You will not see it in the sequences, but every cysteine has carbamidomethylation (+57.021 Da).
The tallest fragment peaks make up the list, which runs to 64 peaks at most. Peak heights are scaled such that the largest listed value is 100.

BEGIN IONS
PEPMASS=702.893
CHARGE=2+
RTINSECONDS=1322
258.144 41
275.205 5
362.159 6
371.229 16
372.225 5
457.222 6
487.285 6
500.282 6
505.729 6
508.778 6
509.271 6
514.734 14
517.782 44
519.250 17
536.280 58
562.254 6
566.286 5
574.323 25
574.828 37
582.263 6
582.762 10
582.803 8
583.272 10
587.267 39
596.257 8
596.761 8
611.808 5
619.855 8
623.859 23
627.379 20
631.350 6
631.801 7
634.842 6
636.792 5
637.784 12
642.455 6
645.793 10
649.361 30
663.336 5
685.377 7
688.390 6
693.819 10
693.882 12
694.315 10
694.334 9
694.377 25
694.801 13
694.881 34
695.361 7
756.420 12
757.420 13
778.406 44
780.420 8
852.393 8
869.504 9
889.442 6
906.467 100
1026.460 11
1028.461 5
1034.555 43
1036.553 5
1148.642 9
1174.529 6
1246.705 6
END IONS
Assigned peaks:
536.280 → y4
649.361 → y5 +I
778.406 → y6 +E
906.467 → y7 +Q
1034.555 → y8 +K
517.782 → y8^2
574.323 → y9^2 +I
1246.705 → y10 +V
623.859 → y10^2
258.144 → b3 +SAV
371.229 → b4 +I
627.379 → b6 +KQ
756.420 → b7 +E
869.504 → b8 +I
519.250 → y4-17
631.350 → y5-18
889.442 → y7-17
508.778 → y8-18^2
509.271 → y8-17^2
693.882 → precursor-18^2
694.377 → precursor-17^2
694.881 → precursor-17^2 iso1
Putative peptide: SAVIKQEIPTYR
Confidence: 0.99
Modifications: none; Formula: C63H105N17O19; Monoisotopic mass: 1403.7773 Da; Bond coverage: 7 of 11; Protein: Isomerase YddE (yddE, A0AAC9CZ42); Residues: 135-146; Observed mass: 1403.771 Da; Residues the ladder does not order: S1-A2, P9-R12

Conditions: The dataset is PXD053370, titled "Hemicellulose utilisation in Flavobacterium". Sample origin: Flavobacterium sp. F52. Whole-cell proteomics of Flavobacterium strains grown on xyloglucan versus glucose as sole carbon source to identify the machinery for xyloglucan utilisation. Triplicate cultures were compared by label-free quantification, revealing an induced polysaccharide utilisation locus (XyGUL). Proteolysis was carried out with trypsin. The instrument used was Orbitrap Fusion.